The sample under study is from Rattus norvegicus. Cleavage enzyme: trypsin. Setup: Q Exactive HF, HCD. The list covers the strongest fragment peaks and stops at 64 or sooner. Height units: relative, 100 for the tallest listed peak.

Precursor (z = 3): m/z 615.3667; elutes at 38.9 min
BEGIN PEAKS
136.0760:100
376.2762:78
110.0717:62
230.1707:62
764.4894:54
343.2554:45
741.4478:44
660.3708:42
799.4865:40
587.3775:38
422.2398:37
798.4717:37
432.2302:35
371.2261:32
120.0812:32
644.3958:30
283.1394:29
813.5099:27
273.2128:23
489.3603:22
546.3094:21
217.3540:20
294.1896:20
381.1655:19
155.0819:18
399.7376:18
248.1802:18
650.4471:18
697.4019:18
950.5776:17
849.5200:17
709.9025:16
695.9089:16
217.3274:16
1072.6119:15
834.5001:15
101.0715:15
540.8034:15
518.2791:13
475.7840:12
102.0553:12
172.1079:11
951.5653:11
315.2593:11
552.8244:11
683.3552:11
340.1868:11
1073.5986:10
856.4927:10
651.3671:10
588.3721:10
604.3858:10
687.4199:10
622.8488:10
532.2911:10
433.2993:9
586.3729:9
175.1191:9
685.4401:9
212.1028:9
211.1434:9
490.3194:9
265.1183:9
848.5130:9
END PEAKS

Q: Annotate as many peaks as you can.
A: 376.2762 y1+; 230.1707 whole tag; 764.4894 b5+; 343.2554 b1+; 741.4478 y5+; 587.3775 y3+; 422.2398 PPLN internal; 798.4717 y6+; 371.2261 y5++; 644.3958 y4+; 283.1394 PGQ internal; 294.1896 y3++; 399.7376 y6++; 650.4471 b4+; 101.0715 Q immonium; 540.8034 y9++; 315.2593 a1+; 532.2911 y9-NH3++; 212.1028 GPG internal; 490.3194 y2+

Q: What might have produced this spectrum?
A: (tmt)-IPPLNPGQGPGPNK(tmt) (confidence 99%)